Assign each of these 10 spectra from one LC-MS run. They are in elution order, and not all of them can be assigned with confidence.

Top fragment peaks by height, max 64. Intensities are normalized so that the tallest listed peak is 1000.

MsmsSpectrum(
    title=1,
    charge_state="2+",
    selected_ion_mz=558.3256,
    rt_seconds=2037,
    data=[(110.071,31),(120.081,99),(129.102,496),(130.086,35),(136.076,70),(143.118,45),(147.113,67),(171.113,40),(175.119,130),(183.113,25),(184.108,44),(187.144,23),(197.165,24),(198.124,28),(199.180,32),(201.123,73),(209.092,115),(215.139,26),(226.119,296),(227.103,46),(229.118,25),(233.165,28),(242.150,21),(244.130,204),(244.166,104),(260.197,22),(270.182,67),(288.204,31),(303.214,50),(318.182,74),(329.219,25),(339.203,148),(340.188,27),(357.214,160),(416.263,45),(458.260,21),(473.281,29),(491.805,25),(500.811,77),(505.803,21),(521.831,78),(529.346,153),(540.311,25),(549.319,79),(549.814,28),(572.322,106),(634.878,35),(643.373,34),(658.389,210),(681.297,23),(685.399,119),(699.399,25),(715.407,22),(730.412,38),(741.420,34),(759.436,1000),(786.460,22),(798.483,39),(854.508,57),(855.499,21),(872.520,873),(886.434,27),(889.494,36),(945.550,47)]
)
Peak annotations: y1 at 175.119, y2 at 288.204, y3 at 416.263, y4 at 529.346, y5 at 658.389, y6 at 759.436, y7 at 872.520, y8 2+ at 500.811, b2 at 244.130, b3 at 357.214, b4 at 458.260, y6-H2O at 741.420, y7-H2O at 854.508, y7-NH3 at 855.499, y8-H2O 2+ at 491.805, b2-H2O at 226.119, b2-NH3 at 227.103, b3-H2O at 339.203, b3-NH3 at 340.188, a3 at 329.219, precursor-H2O 2+ at 549.319, precursor-NH3 2+ at 549.814, internal LT-CO at 187.144, internal LT at 215.139, internal LQ at 242.150
Candidate sequences: {"DKLTELQLR": "99%"}

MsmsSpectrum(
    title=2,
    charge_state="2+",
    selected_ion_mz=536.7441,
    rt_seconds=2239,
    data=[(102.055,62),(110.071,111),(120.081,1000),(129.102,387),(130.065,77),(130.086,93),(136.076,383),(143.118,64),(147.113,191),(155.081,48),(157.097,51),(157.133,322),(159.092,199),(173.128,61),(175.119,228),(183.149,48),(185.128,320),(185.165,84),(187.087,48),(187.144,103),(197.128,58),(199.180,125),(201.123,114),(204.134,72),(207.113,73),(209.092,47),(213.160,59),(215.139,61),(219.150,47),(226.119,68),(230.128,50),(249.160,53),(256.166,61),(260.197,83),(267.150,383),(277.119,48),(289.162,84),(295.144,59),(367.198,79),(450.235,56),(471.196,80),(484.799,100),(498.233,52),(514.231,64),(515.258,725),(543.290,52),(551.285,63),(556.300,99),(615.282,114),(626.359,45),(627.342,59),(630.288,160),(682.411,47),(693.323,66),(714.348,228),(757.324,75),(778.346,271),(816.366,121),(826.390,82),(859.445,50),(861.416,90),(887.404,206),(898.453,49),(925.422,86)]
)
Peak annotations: y1 at 147.113, y2 at 204.134, y3 at 367.198, y4 at 514.231, y5 at 615.282, y6 at 778.346, y7 at 925.422, b2 at 295.144, y1-H2O at 129.102, y1-NH3 at 130.086, y4-CH4SO at 450.235, y5-CH4SO at 551.285, y6-CH4SO at 714.348, y7-CH4SO at 861.416, a2 at 267.150, Imm-F at 120.081, Imm-Y at 136.076
Candidate sequences: {"FFYTM[+15.9949]YGK": "98%"}

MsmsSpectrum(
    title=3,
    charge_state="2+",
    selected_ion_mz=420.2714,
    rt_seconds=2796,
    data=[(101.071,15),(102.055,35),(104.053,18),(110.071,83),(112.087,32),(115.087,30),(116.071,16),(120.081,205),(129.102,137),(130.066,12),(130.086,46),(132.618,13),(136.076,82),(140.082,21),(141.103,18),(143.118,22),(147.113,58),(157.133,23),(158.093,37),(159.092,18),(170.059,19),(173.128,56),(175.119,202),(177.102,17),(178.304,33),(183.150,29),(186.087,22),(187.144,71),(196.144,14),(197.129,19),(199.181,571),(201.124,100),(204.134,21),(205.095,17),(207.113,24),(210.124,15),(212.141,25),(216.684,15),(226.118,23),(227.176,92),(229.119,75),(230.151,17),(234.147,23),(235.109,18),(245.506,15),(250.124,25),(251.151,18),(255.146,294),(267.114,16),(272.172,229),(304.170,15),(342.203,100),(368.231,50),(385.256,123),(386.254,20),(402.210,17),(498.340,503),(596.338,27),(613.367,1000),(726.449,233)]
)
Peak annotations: y1 at 175.119, y2 at 272.172, y3 at 385.256, y4 at 498.340, y5 at 613.367, y6 at 726.449, b2 at 227.176, b3 at 342.203, y1-NH3 at 158.093, y2-NH3 at 255.146, y3-NH3 at 368.231, y5-NH3 at 596.338, a2 at 199.181, internal LD-CO at 201.124, internal LD at 229.119, Imm-R-NH3 at 112.087
Candidate sequences: {"LLDILPR": "85%"}

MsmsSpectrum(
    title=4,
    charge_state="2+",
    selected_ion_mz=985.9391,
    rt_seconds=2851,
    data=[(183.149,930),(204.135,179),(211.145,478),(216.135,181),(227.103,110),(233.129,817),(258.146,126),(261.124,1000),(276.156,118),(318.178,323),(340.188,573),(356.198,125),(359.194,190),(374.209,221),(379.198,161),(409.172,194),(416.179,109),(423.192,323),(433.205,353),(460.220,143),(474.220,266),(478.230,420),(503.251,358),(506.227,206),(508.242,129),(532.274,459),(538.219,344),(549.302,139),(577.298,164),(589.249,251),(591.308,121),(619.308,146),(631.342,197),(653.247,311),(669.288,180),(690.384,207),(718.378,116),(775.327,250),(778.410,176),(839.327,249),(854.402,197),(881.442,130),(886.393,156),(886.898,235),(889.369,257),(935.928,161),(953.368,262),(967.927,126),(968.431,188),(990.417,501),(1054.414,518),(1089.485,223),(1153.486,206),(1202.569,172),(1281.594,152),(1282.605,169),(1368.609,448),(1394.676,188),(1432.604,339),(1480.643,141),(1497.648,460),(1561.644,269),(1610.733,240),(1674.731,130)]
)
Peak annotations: none
Candidate sequences: not identified

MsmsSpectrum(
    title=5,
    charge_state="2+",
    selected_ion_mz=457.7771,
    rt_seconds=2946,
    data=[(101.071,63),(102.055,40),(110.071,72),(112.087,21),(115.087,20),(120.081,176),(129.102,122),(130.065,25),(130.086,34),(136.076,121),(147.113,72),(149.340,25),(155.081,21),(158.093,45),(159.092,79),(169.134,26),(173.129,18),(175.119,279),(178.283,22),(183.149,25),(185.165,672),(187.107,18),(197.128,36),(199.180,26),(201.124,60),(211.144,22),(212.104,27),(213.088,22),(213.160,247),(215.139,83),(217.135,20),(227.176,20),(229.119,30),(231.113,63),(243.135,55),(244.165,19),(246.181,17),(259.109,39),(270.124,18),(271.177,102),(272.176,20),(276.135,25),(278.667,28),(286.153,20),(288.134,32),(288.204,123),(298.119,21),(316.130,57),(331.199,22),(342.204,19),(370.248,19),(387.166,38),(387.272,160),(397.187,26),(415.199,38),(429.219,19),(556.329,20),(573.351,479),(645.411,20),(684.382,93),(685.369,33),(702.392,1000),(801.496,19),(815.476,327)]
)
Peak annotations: y1 at 175.119, y2 at 288.204, y3 at 387.272, y4 at 573.351, y5 at 702.392, y6 at 815.476, b2 at 213.160, b3 at 342.204, y1-NH3 at 158.093, y2-NH3 at 271.177, y3-NH3 at 370.248, y4-NH3 at 556.329, y4-NH3 2+ at 278.667, y5-H2O at 684.382, y5-NH3 at 685.369, a2 at 185.165, internal LE-CO at 215.139, internal LE at 243.135, internal WV at 286.153, internal EW-CO at 288.134, internal EW-H2O at 298.119, internal EW at 316.130, internal EWV-H2O at 397.187, internal EWV at 415.199, Imm-E at 102.055, Imm-R-NH3 at 112.087, Imm-W at 159.092
Candidate sequences: {"VLEWVLR": "95%"}

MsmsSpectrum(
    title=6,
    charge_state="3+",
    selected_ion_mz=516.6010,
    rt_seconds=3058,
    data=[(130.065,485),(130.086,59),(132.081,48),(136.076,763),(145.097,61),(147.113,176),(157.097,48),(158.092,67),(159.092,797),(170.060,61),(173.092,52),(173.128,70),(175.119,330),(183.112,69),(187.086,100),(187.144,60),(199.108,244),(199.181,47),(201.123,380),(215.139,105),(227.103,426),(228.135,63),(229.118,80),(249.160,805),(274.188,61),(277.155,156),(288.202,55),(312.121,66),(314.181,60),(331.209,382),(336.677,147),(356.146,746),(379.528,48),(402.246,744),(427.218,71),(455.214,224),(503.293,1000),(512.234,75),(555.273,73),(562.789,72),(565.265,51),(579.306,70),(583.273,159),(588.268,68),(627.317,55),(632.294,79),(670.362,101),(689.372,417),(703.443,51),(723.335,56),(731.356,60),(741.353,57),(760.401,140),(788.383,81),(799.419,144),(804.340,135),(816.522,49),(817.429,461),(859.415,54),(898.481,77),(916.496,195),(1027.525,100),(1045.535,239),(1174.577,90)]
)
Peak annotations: y1 at 175.119, y2 at 274.188, y3 at 331.209, y4 at 402.246, y5 at 503.293, y6 at 689.372, y7 at 760.401, y8 at 817.429, y9 at 916.496, y10 at 1045.535, y11 at 1174.577, b2 at 277.155, b5 at 632.294, b6 at 731.356, b7 at 788.383, b8 at 859.415, y1-NH3 at 158.092, y3-NH3 at 314.181, y6-NH3 2+ at 336.677, y8-H2O at 799.419, y9-H2O at 898.481, y10-H2O at 1027.525, y12-H2O 2+ at 627.317, a2 at 249.160, internal TA-CO at 145.097, internal VG at 157.097, internal TA at 173.092, internal PE-CO at 199.108, internal EV-CO at 201.123, internal PE at 227.103, internal VGA at 228.135, internal EV at 229.118, internal PEE at 356.146, internal PEEV at 455.214, internal PEEVG at 512.234, internal PEEVGA at 583.273, Imm-Y at 136.076, Imm-W at 159.092
Candidate sequences: {"YLPEEVGAWTAGVR": "99%"}

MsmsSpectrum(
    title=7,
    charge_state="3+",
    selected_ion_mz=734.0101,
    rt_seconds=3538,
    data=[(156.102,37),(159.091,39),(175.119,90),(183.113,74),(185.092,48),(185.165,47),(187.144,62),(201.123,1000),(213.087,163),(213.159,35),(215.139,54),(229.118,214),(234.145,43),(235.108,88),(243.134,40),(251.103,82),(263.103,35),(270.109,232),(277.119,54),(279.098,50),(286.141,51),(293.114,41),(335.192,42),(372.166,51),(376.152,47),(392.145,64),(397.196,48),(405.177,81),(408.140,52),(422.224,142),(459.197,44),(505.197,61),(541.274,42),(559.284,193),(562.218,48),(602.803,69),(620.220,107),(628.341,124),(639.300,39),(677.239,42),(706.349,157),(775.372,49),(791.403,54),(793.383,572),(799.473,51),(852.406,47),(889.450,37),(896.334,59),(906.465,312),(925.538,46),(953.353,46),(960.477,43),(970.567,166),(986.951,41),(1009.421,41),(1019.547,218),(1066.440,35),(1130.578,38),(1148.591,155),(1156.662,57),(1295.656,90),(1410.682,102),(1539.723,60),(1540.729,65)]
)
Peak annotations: y2 at 234.145, y3 at 335.192, y4 at 422.224, y5 at 559.284, y6 at 706.349, y7 at 793.383, y7 2+ at 397.196, y8 at 906.465, y9 at 1019.547, y10 at 1148.591, y11 at 1295.656, y12 at 1410.682, y13 at 1539.723, b2 at 229.118, b3 at 286.141, y5-H2O at 541.274, y7-H2O at 775.372, y8-NH3 at 889.450, y10-H2O at 1130.578, a2 at 201.123, internal PD-CO at 185.092, internal PD at 213.087, internal EL-CO at 215.139, internal SF at 235.108, internal EL at 243.134, internal DY-CO at 251.103, internal DF at 263.103, internal GPD at 270.109, internal FE at 277.119, internal DY at 279.098, internal YE at 293.114, internal SFH at 372.166, internal PDY at 376.152, internal EDF at 392.145, internal DYE at 408.140, internal SFHS at 459.197, internal PDYED at 620.220, y13 isotope at 1540.729
Candidate sequences: {"DLGPDYEDFELISFHSTSK": "99%"}

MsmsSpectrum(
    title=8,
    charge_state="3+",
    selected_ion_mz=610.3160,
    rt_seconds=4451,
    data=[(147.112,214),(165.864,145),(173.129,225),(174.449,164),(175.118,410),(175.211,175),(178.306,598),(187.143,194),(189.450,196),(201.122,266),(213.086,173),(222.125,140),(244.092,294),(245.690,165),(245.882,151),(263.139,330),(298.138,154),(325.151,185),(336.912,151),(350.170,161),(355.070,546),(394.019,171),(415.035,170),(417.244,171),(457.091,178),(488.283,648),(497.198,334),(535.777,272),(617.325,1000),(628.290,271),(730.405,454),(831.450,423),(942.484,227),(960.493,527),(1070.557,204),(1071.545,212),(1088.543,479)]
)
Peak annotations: y1 at 175.118, y3 at 417.244, y4 at 488.283, y5 at 617.325, y6 at 730.405, y7 at 831.450, y8 at 960.493, y9 at 1088.543, b2 at 244.092, b6 at 628.290, y8-H2O at 942.484, y9-H2O at 1070.557, y9-NH3 at 1071.545, y9-H2O 2+ at 535.777, b3-H2O at 325.151, b5-H2O at 497.198
Candidate sequences: {"ENVGDLIQETLEALER": "99%"}

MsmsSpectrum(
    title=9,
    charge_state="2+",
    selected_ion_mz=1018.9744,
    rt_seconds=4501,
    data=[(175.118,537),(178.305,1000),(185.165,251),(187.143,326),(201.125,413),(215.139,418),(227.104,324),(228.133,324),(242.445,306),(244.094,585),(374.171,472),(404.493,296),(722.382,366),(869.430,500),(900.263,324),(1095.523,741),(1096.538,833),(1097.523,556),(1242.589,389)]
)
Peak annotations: none
Candidate sequences: none found

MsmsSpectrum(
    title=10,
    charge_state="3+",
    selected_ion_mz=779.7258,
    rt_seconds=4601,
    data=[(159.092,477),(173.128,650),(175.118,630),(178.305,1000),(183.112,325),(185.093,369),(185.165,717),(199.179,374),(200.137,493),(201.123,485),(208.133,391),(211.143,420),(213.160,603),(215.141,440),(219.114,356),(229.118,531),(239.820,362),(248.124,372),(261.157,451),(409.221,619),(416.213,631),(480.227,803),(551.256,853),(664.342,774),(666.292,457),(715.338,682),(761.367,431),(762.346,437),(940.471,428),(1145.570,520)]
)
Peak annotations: none
Candidate sequences: no peptide assigned

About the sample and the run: Digestion of the proteins employed trypsin. Spectra were acquired on Orbitrap Fusion Lumos.